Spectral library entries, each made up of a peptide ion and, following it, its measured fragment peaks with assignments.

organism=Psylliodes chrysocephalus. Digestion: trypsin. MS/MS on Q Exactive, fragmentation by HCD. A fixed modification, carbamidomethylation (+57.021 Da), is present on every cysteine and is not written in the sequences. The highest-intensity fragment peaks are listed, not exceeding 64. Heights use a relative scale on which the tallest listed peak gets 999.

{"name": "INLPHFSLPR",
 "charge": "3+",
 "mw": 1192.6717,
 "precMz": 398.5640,
 "mz_values": [83.599, 84.081, 86.097, 86.102, 104.053, 110.072, 120.081, 129.102, 130.086, 136.076, 141.102, 143.118, 147.113, 155.118, 157.097, 159.091, 166.061, 175.119, 183.113, 185.165, 187.143, 197.128, 199.180, 200.139, 207.123, 211.107, 227.175, 228.134, 233.165, 235.119, 249.160, 249.636, 255.145, 260.195, 272.172, 286.139, 294.180, 300.153, 305.116, 333.191, 359.201, 378.710, 383.703, 385.252, 418.230, 427.237, 472.288, 483.777, 488.767, 498.263, 501.310, 519.268, 523.773, 532.286, 536.283, 540.794, 569.307, 569.398, 581.282, 585.370, 619.356, 649.363, 756.416, 853.470],
 "intensity_values": [21, 43, 999, 20, 26, 74, 259, 77, 45, 221, 18, 36, 56, 17, 61, 36, 44, 82, 119, 28, 16, 33, 197, 235, 37, 31, 89, 112, 68, 169, 98, 35, 17, 15, 58, 118, 31, 40, 30, 37, 73, 251, 58, 16, 40, 449, 147, 31, 36, 57, 42, 49, 18, 95, 77, 31, 138, 20, 36, 18, 241, 37, 87, 179],
 "annotation": ["", "", "immonium L/I", "", "", "immonium H", "immonium F", "", "", "", "", "", "", "", "", "", "", "y1", "", "", "", "", "", "a2", "internal PH-CO", "b2-NH3", "", "b2", "", "internal PH", "", "", "y2-NH3", "", "y2", "", "", "", "", "", "", "y6^2+", "", "y3", "y7-H2O^2+", "y7^2+", "y4", "y8^2+", "", "", "", "", "", "y9-NH3^2+", "", "", "", "", "", "", "y5", "", "y6", "y7"]}
Chance of being right: 99%

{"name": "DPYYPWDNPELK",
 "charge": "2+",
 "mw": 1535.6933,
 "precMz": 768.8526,
 "mz_values": [110.072, 110.939, 120.081, 129.102, 130.086, 136.076, 147.113, 159.092, 175.120, 185.092, 199.108, 199.180, 213.087, 215.139, 227.103, 227.175, 233.129, 243.134, 260.196, 261.124, 299.138, 358.138, 376.150, 390.165, 424.183, 463.249, 486.292, 499.750, 503.250, 511.219, 513.209, 520.273, 539.212, 581.283, 600.337, 649.330, 655.325, 712.374, 715.359, 720.369, 739.301, 807.399, 824.391, 837.448, 841.427, 845.464, 846.403, 852.388, 901.446, 902.947, 920.485, 967.469, 980.474, 981.470, 998.494, 1032.540, 1039.539, 1083.546, 1154.559, 1161.557, 1212.584, 1253.647, 1309.641, 1324.632],
 "intensity_values": [79, 42, 49, 92, 73, 917, 125, 39, 40, 149, 121, 177, 330, 140, 241, 71, 87, 126, 102, 88, 74, 114, 844, 134, 55, 60, 198, 151, 53, 148, 90, 47, 157, 57, 113, 49, 198, 42, 89, 52, 67, 142, 38, 55, 38, 45, 70, 62, 85, 45, 74, 94, 41, 46, 999, 67, 41, 136, 42, 191, 59, 40, 97, 58],
 "annotation": ["", "", "", "y1-H2O", "y1-NH3", "immonium Y", "y1", "immonium W", "", "a2", "internal PE-CO", "", "b2", "internal EL-CO", "internal PE", "", "internal PY-CO", "internal EL", "y2", "internal PY", "", "b3-H2O", "b3", "", "", "", "y4", "y8^2+", "", "a4", "internal PWDN", "", "b4", "y9^2+", "y5", "", "", "", "y6", "", "internal PWDNPE", "", "", "", "", "", "", "", "y7", "", "", "", "y8-H2O", "y8-NH3", "y8", "", "", "", "", "y9", "", "", "", "y10"]}
Chance of being right: 99%

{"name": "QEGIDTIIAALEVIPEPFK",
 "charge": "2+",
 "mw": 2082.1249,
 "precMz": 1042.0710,
 "mz_values": [143.118, 147.113, 159.092, 201.122, 204.087, 211.145, 226.119, 230.113, 245.128, 258.108, 263.139, 286.140, 305.109, 315.131, 369.177, 371.138, 372.140, 382.207, 383.194, 391.234, 410.203, 411.185, 415.180, 428.212, 471.222, 484.276, 525.233, 526.215, 543.239, 597.356, 609.249, 617.331, 626.279, 627.263, 629.311, 630.337, 644.292, 722.335, 730.411, 739.359, 757.380, 829.474, 852.442, 853.430, 924.464, 941.504, 958.521, 995.506, 1024.537, 1033.069, 1033.570, 1071.610, 1142.641, 1213.683, 1236.594, 1326.767, 1439.839, 1440.832, 1448.771, 1529.373, 1540.874, 1541.902, 1655.932, 1826.014],
 "intensity_values": [54, 95, 51, 40, 111, 39, 53, 53, 42, 214, 40, 43, 102, 226, 36, 39, 44, 42, 215, 485, 102, 174, 41, 101, 40, 85, 165, 100, 84, 97, 230, 999, 54, 225, 39, 35, 51, 159, 173, 120, 43, 92, 37, 55, 37, 42, 129, 38, 38, 162, 232, 170, 246, 452, 36, 518, 95, 115, 36, 93, 87, 90, 194, 50],
 "annotation": ["", "y1", "", "", "", "internal IP", "", "a2", "internal PF", "b2", "", "internal GID", "", "b3", "", "", "", "", "", "y3", "b4-H2O", "b4-NH3", "internal EGID", "b4", "internal PEPF", "", "b5-H2O", "b5-NH3", "b5", "", "", "y5", "b6-H2O", "b6-NH3", "", "", "b6", "", "y6", "b7-H2O", "b7", "y7", "b8-H2O", "b8-NH3", "b9-NH3", "b9", "y8", "b10-NH3", "", "precursor-H2O^2+", "precursor-NH3^2+", "y9", "y10", "y11", "", "y12", "y13", "y13 iso1", "b14-H2O", "", "y14", "", "y15", "y17"]}
Chance of being right: 99%

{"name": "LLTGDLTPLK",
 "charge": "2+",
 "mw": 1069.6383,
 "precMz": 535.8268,
 "mz_values": [84.045, 84.081, 86.097, 101.071, 102.055, 104.053, 110.072, 120.081, 129.102, 130.086, 136.076, 141.102, 143.118, 147.113, 159.092, 171.112, 175.119, 183.112, 183.149, 185.092, 185.164, 187.108, 187.144, 197.128, 199.180, 201.123, 207.113, 211.144, 215.138, 217.135, 223.107, 227.175, 229.118, 231.096, 233.095, 234.145, 243.134, 260.197, 272.176, 288.203, 291.166, 294.179, 300.171, 347.229, 357.249, 367.196, 431.155, 438.238, 458.297, 470.284, 471.247, 479.269, 484.279, 494.296, 526.821, 571.380, 737.385, 743.432, 772.431, 843.488, 844.478, 854.461, 957.556, 958.521],
 "intensity_values": [66, 66, 999, 72, 49, 56, 36, 289, 148, 93, 115, 136, 45, 240, 49, 34, 76, 45, 34, 39, 39, 87, 37, 36, 659, 84, 31, 37, 76, 39, 187, 236, 82, 36, 36, 120, 38, 44, 66, 32, 56, 37, 40, 39, 341, 37, 30, 37, 39, 66, 35, 41, 37, 38, 74, 48, 46, 118, 231, 58, 365, 30, 45, 96],
 "annotation": ["", "immonium K-NH3", "immonium L/I", "", "", "", "", "", "y1-H2O", "y1-NH3", "", "", "", "y1", "", "", "", "", "internal PL-CO", "", "", "", "internal LT-CO", "internal LT-H2O", "a2", "internal DL-CO", "", "internal PL", "internal LT", "", "", "b2", "internal DL", "", "", "", "", "y2", "", "", "", "", "", "", "y3", "", "", "", "y4", "y9-H2O^2+", "", "", "", "", "precursor-H2O^2+", "y5", "", "y7", "", "", "y8", "", "y9", ""]}
Chance of being right: 99%